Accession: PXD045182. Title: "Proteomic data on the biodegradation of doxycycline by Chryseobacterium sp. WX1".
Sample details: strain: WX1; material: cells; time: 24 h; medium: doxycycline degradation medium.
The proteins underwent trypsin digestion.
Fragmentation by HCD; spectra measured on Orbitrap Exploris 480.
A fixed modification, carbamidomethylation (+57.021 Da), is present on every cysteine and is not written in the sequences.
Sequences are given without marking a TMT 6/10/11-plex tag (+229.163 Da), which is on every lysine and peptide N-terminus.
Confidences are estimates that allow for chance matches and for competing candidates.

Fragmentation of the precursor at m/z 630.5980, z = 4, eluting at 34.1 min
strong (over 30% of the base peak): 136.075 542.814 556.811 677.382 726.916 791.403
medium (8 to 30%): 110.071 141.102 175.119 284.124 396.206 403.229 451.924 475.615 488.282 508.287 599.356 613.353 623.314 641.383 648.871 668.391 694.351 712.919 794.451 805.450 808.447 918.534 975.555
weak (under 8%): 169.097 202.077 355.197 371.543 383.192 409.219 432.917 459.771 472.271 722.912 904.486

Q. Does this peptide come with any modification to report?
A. None.

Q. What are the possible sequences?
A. ANGPVHIGHLAGVYIPADVYAR
Certainty: 99%

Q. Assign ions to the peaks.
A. 110.071 Imm-H; 136.075 Imm-Y; 141.102 int. PA-CO; 169.097 int. PA; 175.119 y1; 284.124 int. PAD; 371.543 b9+++; 383.192 int. PADV; 396.206 y7++; 403.229 b6++; 409.219 y3; 432.917 b11+++; 451.924 b12+++; 459.771 b7++; 472.271 b3; 488.282 b8++; 508.287 y4; 556.811 b9++; 613.353 b10++; 623.314 y5; 648.871 b11++; 668.391 b5; 677.382 b12++; 694.351 y6; 726.916 b13++; 791.403 y7; 805.450 b6; 808.447 b14++; 904.486 y8; 918.534 b7; 975.555 b8

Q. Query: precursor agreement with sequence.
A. The error is -0.7 ppm relative to the theoretical m/z of 630.5985.

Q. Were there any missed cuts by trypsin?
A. Missed cleavages: none.

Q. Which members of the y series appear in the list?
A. y1, y3, y4, y5, y6, y7 and y8.